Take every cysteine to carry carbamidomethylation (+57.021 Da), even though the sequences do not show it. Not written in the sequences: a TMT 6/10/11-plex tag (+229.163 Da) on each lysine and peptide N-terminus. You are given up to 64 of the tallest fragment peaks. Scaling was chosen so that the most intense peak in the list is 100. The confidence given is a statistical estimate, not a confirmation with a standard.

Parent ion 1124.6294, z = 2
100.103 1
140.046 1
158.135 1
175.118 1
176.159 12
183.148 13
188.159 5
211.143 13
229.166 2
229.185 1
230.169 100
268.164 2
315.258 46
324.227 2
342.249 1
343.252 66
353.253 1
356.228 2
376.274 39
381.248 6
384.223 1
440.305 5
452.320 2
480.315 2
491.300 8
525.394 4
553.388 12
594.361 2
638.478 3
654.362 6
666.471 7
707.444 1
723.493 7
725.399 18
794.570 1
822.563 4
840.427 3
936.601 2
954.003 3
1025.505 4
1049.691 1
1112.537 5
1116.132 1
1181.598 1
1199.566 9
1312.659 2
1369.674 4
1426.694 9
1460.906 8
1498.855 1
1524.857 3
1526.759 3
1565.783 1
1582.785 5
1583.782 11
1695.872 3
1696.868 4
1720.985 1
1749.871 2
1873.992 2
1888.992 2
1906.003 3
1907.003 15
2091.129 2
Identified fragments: whole tag (230.169) | b1 (343.252) | a1 (315.258) | y1 (376.274) | y4 (725.399) | internal PI (211.143) | internal PI-CO (183.148) | b3 (553.388) | y9 (1199.566) | y12 (1426.694) | y2 (491.300) | b5 (723.493) | b4 (666.471) | internal PIIG (381.248) | y3 (654.362) | b2 (440.305) | y8 (1112.537) | y14 (1582.785) | y15 iso1 (1696.868) | a3 (525.394) | y7 (1025.505) | b6 (822.563) | y11 (1369.674) | y5 (840.427) | y17 (1906.003) | a4 (638.478) | y15 (1695.872) | y17-NH3 (1888.992) | internal PIIGV (480.315) | b8 (936.601) | internal PII (324.227) | y10 (1312.659) | a6 (794.570) | b9 (1049.691)
Best candidate: IPIIGVGGISSGQDAYDK (99%)
Modifications: only the fixed ones
Calculated mass: 2247.2516 Da
Mass error: -3.3 ppm
Cleavages seen: 16 of 17
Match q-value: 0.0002
Protein: Dihydroorotate dehydrogenase (quinone), mitochondrial (NEMVEDRAFT_v1g171857, A7SLG1)
Protein positions: 328-345
Taxon: Nematostella vectensis
Precursor neutral mass: 2247.244 Da
Order not fixed by the main ion series: G12-Q13

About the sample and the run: The biological source of the sample is Nematostella vectensis. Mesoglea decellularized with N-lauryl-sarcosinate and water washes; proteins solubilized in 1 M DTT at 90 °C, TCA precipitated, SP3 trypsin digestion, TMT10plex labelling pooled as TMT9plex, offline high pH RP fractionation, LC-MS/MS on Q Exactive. Conditions of this sample: material: decellularized mesoglea (extracellular matrix). Digestion: trypsin. Instrument of acquisition: Q Exactive.